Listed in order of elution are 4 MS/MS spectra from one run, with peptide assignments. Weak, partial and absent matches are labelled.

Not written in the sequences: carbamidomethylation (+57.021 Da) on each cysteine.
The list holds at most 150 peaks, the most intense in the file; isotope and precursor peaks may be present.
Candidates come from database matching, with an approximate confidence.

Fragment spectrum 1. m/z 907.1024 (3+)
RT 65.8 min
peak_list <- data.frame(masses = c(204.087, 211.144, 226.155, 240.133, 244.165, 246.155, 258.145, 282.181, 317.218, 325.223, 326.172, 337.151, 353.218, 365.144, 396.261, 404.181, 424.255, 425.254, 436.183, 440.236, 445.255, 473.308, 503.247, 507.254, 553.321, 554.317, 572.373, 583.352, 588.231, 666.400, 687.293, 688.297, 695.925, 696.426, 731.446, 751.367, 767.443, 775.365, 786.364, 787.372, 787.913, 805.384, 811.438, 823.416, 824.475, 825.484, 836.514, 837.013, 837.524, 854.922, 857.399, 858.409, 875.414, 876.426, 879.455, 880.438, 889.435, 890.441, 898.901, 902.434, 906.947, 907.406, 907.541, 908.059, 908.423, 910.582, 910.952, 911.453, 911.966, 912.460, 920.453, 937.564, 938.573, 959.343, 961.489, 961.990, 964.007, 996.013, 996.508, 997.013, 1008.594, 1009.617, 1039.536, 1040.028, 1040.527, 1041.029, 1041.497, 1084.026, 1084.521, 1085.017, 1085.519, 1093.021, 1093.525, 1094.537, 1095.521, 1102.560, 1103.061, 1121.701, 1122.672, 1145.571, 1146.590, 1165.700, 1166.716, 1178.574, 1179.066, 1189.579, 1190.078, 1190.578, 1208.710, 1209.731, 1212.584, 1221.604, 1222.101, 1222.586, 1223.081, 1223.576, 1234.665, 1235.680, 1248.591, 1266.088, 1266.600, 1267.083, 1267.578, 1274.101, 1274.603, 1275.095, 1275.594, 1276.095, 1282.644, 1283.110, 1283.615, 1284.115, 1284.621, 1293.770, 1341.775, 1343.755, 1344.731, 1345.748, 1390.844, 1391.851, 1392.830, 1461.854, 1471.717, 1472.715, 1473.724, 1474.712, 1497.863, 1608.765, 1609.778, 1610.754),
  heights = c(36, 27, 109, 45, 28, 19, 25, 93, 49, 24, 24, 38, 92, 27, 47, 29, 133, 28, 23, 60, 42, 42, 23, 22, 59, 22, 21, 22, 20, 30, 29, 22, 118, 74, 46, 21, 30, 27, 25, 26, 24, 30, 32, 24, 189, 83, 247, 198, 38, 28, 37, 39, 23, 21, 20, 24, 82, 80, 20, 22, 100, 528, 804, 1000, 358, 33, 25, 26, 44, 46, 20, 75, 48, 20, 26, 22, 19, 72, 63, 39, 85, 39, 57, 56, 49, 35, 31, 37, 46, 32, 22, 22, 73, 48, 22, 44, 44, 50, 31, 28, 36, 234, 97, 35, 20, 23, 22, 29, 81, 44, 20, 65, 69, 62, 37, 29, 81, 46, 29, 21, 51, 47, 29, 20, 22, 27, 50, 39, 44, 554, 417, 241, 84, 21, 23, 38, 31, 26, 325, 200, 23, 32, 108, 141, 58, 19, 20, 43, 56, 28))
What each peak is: y2 246.155, y4 440.236, y5 553.321, y6 666.400, y7 767.443, y8 824.475, y9 937.564, y10 1008.594, y11 1121.701, y12 1208.710, y16²⁺ 787.913, y21²⁺ 1093.021, b3 258.145, y18-H2O²⁺ 910.952, y21-H2O²⁺ 1084.026, y24-H2O²⁺ 1222.586, y25-H2O²⁺ 1266.088, y25-NH3²⁺ 1266.600, b3-H2O 240.133, y8+i 825.484, y18-H2O²⁺+i 911.453, y9+i 938.573, y21-H2O²⁺+i 1084.521, y21-H2O²⁺+2i 1085.017, y21-H2O²⁺+3i 1085.519, y24-H2O²⁺+i 1223.081, y24-H2O²⁺+2i 1223.576
Plausible peptides:
- AVSGGYSCVTM[Dioxidation]GGDHSLAIGTIIGHAR	35%
Precursor neutral mass: 2718.285 Da

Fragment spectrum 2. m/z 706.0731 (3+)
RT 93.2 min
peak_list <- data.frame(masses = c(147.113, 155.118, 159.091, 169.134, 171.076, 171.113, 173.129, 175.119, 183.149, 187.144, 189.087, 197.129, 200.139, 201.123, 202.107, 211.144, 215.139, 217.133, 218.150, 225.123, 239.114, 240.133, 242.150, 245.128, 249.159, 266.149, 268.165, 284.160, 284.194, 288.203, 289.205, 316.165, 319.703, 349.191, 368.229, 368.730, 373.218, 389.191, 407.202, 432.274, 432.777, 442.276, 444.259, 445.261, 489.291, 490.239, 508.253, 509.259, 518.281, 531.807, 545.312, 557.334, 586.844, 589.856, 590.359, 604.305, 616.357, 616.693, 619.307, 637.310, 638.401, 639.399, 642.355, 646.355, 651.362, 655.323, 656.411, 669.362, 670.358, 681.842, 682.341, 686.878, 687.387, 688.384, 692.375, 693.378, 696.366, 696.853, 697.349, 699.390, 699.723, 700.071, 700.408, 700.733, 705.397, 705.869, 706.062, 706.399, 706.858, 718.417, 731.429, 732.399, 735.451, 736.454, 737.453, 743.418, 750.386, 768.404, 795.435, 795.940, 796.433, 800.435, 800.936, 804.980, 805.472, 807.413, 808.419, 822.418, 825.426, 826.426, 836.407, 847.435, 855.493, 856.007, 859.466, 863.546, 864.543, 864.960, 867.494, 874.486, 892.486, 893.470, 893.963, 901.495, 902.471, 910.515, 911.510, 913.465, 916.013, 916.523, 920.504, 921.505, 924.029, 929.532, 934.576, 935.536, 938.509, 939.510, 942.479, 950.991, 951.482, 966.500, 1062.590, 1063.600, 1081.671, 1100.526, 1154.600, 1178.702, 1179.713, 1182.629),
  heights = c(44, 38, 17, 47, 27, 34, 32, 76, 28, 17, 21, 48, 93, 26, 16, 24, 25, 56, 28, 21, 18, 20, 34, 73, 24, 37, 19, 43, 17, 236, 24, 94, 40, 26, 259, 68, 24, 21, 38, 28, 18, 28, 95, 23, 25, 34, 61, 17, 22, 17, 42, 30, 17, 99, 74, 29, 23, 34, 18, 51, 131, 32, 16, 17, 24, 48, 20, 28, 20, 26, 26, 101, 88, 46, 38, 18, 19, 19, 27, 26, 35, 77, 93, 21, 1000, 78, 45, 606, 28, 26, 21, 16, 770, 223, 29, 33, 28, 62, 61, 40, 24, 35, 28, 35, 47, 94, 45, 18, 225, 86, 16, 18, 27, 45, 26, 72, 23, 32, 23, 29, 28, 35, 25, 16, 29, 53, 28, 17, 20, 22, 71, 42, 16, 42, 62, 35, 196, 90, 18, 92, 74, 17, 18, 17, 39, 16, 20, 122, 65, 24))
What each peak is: y1 175.119, y2 288.203, y4 442.276, y6 638.401, y6²⁺ 319.703, y7 735.451, y7²⁺ 368.229, y8 863.546, y8²⁺ 432.274, y9 934.576, y11 1178.702, y11²⁺ 589.856, y15²⁺ 804.980, y17²⁺ 924.029, y17³⁺ 616.357, b2 171.076, b4 407.202, b5 508.253, b6 655.323, b7 768.404, b8 825.426, b9 938.509, b10²⁺ 518.281, b11 1182.629, y7-NH3 718.417, b4-H2O 389.191, b5-H2O 490.239, b6-H2O 637.310, b7-H2O 750.386, b8-H2O 807.413, b9-H2O 920.504, a3 242.150, a9 910.515, parent-H2O³⁺ 700.071, PV-CO internal 169.134, LG internal 171.113, IP-CO internal 183.149, PV internal 197.129, AK internal 200.139, IP internal 211.144, PF-CO internal 217.133, HT internal 239.114, PF internal 245.128, GIP internal 268.165, PFA internal 316.165, PFAK internal 444.259, y2+i 289.205, y7²⁺+i 368.730, y8²⁺+i 432.777, PFAK internal+i 445.261, b5+i 509.259, y11²⁺+i 590.359, y17³⁺+i 616.693, y6+i 639.399, parent-H2O³⁺+i 700.408, y7+i 736.454, y7+2i 737.453, b8-H2O+i 808.419, b8+i 826.426, y8+i 864.543, a9+i 911.510, b9-H2O+i 921.505, b9+i 939.510, y11+i 1179.713
Plausible peptides:
- [Acetyl]-AGVHTFLGIPFAKPPVGPLR	85%
Precursor neutral mass: 2115.197 Da
Residues whose order the peaks leave open: A1-G2, P15-V16, G17-P18

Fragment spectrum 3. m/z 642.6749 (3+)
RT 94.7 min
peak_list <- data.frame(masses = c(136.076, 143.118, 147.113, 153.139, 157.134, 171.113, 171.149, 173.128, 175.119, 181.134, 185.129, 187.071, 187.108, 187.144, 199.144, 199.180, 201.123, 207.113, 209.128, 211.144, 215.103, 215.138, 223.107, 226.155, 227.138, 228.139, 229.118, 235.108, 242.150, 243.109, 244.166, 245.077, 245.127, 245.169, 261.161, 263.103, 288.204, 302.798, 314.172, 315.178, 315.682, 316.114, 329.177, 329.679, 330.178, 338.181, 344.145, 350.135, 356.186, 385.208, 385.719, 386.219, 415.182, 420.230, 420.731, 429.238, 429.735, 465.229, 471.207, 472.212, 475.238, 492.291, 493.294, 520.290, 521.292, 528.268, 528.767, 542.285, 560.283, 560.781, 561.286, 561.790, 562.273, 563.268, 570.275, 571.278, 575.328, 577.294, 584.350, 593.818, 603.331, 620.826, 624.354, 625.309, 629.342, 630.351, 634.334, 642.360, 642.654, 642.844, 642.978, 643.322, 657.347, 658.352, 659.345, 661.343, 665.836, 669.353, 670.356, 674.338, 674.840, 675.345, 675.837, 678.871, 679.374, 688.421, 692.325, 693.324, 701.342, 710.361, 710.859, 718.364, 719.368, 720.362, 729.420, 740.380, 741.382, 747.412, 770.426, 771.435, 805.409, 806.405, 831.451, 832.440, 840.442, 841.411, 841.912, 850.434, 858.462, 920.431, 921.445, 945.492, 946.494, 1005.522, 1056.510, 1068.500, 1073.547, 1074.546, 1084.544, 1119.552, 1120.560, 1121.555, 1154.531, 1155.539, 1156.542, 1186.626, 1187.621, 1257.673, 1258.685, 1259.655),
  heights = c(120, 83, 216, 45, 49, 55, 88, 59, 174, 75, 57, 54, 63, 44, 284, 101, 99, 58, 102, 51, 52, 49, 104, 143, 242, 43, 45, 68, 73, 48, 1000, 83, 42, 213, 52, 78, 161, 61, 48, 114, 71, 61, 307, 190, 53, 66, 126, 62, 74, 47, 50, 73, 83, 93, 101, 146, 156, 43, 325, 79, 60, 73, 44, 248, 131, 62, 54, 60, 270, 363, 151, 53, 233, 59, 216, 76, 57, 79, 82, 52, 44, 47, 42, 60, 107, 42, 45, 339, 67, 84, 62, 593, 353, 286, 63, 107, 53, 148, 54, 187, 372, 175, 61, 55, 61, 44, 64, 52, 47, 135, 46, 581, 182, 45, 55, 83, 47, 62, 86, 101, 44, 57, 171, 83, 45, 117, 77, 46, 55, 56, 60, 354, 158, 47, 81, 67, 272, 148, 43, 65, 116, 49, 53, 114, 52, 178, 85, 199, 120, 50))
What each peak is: y1 175.119, y2 338.181, y3 475.238, y4 562.273, y5 661.343, y6 718.364, y7 831.451, y8 945.492, y9 1073.547, y10 1186.626, y10²⁺ 593.818, y11 1257.673, y11²⁺ 629.342, y12²⁺ 678.871, y15²⁺ 850.434, b2 227.138, b3 356.186, b4 471.207, b5 570.275, b6 669.353, b7 740.380, y6-NH3 701.342, y9-NH3 1056.510, y9-H2O²⁺ 528.268, y11-NH3²⁺ 620.826, b2-H2O 209.128, a2 199.144, a5 542.285, DVV internal 314.172, AED internal 316.114, EDV internal 344.145, DVVA internal 385.208, AEDV internal 415.182, Imm-Y 136.076, b4+i 472.212, y9-H2O²⁺+i 528.767, b5+i 571.278, b6+i 670.356, y12²⁺+i 679.374, y6+i 719.368, b7+i 741.382, y8+i 946.494, y9+i 1074.546, y10+i 1187.621, y11+i 1258.685
Plausible peptides:
- [Acetyl]-IAEDVVALQNLGVSHYR	85%
Precursor neutral mass: 1925.003 Da
Residues whose order the peaks leave open: I1-A2

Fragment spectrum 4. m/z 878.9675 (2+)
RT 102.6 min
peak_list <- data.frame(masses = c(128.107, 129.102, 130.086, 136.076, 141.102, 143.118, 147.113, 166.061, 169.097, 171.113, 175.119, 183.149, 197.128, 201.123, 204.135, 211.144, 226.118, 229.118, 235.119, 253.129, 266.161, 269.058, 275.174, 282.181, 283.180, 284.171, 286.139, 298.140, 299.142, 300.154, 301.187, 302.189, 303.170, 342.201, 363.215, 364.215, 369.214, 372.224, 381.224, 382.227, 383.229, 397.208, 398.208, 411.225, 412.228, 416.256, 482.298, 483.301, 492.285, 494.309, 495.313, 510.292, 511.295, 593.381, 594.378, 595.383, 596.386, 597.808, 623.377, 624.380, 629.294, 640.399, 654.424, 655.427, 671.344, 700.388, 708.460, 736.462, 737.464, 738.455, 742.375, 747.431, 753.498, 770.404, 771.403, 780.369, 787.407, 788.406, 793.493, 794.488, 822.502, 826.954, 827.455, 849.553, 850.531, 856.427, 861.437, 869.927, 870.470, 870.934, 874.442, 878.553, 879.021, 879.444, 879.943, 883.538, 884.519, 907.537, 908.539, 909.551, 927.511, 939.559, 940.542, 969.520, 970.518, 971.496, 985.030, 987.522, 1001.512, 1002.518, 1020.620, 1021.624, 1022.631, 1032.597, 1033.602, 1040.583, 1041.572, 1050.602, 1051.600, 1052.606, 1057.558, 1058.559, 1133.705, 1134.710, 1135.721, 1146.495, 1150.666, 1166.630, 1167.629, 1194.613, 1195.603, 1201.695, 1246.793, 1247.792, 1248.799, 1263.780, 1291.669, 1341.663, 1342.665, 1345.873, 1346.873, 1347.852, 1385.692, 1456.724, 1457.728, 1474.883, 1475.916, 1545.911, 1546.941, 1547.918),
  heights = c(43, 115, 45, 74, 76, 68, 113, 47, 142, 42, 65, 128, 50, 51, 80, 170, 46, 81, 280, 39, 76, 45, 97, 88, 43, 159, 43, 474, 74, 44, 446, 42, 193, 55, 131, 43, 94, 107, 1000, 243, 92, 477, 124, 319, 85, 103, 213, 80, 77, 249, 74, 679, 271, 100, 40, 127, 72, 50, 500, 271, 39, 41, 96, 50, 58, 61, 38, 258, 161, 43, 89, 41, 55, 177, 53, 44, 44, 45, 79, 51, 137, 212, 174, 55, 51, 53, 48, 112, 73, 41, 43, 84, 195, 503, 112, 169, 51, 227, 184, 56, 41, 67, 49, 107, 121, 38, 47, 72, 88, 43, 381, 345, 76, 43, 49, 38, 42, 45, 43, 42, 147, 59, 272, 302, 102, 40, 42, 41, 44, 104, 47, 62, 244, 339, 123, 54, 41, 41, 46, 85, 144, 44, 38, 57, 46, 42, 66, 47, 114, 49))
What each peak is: y1 147.113, y2 204.135, y3 301.187, y4 372.224, y8 770.404, y10 970.518, y11 1057.558, y12 1194.613, y12²⁺ 597.808, y13 1341.663, y13²⁺ 671.344, b2 303.170, b3 416.256, b5 700.388, b6 787.407, b7 874.442, b8 987.522, b12 1385.692, b13 1456.724, y1-H2O 129.102, y1-NH3 130.086, b7-H2O 856.427, b8-H2O 969.520, b10-H2O 1167.629, a1 128.107, a2 275.174, y3+i 302.189, y8+i 771.403, y11+i 1058.559, y13+i 1342.665, b13+i 1457.728
Plausible peptides:
- [Acetyl]-LFIFHSSLPTAEAPGK	70%
Precursor neutral mass: 1755.920 Da

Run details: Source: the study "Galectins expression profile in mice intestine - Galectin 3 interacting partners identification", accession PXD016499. Species sampled: Mus musculus. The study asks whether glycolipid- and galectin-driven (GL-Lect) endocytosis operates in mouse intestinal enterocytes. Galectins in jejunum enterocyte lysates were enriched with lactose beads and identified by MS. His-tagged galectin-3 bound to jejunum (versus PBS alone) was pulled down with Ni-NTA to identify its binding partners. Conditions of this sample: strain: C57BL/6; material: jejunum enterocytes. Digestion of the proteins employed trypsin. Note that fragmentation was by HCD.